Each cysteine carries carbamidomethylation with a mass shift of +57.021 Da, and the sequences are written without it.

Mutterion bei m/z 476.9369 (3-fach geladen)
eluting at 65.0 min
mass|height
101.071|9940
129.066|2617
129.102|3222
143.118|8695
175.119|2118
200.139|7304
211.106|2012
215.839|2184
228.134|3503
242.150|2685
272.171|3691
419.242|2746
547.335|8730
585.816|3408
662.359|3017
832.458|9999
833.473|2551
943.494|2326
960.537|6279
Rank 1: AGIQVQGLDKFPR
Probability correct: 99%
Not ruled out: none found
Formula: C64H105N19O18 | Monoisotopic mass: 1427.7885 Da | Error: +0.3 ppm | Intensity explained: 79% | Bond coverage: 9 of 12 | From protein: 2,3,4,5-tetrahydropyridine-2,6-dicarboxylate N-succinyltransferase (dapD, A0AAD3ZZT7) | Position in protein: 131-143 | Order not fixed by the main ion series: A1-G2, Q4-V5, G7-L8
Identified fragments: 101.071 -> a_2; 129.066 -> b_2; 175.119 -> y_1; 200.139 -> QV-CO internal; 228.134 -> QV internal; 242.150 -> b_3; 272.171 -> y_2; 419.242 -> y_3; 547.335 -> y_4; 585.816 -> y_10-NH3^2; 662.359 -> y_5; 832.458 -> y_7; 943.494 -> y_8-NH3; 960.537 -> y_8

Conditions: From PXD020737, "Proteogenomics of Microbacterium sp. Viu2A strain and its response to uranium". The sample comes from Microbacterium sp. Conditions of this sample: strain: Viu2A. The peptides result from digestion with trypsin. Mass spectrometer used: Q Exactive HF.